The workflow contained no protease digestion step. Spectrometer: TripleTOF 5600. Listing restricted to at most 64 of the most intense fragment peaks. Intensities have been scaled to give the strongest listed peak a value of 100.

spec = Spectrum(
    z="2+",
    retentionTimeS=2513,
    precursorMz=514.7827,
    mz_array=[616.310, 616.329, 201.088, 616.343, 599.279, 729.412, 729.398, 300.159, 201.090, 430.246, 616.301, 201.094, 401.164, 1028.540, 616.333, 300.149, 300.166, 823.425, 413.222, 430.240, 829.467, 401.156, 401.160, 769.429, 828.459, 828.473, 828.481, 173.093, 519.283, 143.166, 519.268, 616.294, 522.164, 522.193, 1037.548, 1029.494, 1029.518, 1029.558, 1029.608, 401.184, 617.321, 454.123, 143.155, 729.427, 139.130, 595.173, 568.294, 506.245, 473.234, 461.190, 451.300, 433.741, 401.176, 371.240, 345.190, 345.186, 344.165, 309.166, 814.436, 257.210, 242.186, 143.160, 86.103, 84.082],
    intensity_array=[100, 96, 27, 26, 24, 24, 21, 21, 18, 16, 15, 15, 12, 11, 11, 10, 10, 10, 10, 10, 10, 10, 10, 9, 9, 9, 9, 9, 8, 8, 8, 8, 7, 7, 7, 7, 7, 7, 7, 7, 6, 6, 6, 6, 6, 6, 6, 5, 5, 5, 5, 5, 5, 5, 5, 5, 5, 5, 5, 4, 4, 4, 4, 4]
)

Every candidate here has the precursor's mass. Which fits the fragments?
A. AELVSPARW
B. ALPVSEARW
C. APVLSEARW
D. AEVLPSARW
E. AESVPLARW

D; AEVLPSARW. Matched b and y ion counts: 3 for A, 0 for B, 0 for C, 6 for D and 2 for E.

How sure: 0.99
Assigned peaks:
173.093: a(2)
201.088: b(2)
300.149: y(5)-NH3++
300.159: b(3)
344.165: y(2)-NH3
519.268: y(4)
616.329: y(5)
729.398: y(6)
828.473: y(7)